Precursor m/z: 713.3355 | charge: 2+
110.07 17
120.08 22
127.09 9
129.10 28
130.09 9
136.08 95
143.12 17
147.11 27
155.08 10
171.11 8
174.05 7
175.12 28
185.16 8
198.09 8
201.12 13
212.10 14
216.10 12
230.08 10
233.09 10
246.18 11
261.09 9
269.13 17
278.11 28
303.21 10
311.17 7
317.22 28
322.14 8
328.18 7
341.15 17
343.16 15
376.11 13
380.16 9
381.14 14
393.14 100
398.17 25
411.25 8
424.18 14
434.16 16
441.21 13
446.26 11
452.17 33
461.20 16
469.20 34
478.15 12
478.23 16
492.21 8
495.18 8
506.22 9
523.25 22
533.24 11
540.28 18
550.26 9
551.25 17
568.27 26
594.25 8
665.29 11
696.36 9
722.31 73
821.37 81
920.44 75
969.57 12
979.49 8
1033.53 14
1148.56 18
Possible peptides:
1. YNDIVVGAVC(cam)C(cam)R (secure)
Precursor mass error: +1.7 ppm; Intensity explained: 51%; Observed mass: 1424.656 Da; Order not fixed by the main ion series: Y1-N2
Ions assigned:
175.12: y1
495.18: y3
594.25: y4
665.29: y5
722.31: y6
821.37: y7
920.44: y8
1033.53: y9
1148.56: y10
278.11: b2
393.14: b3
506.22: b4
478.15: y3-NH3
261.09: b2-NH3
376.11: b3-NH3
478.23: a4
143.12: internal AV-CO
171.11: internal AV
230.08: internal ND
343.16: internal NDI
136.08: immonium Y

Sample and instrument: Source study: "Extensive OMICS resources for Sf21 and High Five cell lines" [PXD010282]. The study's record names Spodoptera frugiperda and Trichoplusia ni. Sample conditions: strain: Sf21; material: cells; extract: tryptic peptides, high pH reversed-phase prefractionated; method: MaxQuant Andromeda peak list, HCD FTMS. Digested with trypsin. Multiply charged fragments may be listed at their singly charged m/z, since the data were charge-deconvoluted.